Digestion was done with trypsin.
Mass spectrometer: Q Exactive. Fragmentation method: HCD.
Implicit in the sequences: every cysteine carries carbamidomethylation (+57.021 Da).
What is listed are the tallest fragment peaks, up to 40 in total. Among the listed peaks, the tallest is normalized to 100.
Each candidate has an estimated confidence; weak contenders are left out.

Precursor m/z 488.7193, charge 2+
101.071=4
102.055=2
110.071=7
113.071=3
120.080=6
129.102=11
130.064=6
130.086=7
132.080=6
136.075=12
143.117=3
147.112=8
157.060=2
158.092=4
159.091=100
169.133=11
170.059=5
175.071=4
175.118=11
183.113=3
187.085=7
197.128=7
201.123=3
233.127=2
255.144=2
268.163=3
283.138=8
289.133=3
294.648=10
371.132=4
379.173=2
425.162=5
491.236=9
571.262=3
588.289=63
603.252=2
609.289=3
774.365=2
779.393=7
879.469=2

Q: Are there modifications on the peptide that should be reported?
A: No, nothing to report.

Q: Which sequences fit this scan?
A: DSWPGQMR - 0.98

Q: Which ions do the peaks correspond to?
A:
101.071  Q immonium
158.092  y1-NH3
159.091  W immonium
175.071  a2
175.118  y1
283.138  PGQ internal
289.133  y2-NH3
294.648  y5 2+
371.132  b3-H2O
379.173  y6-NH3 2+
491.236  y4
571.262  y5-NH3
588.289  y5
774.365  y6

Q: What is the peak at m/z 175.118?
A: Assignment for m/z 175.118: y1, i.e. the last residue (R), charge 1+.

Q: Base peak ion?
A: m/z 159.091 is identified as W immonium, representing the immonium ion of tryptophan.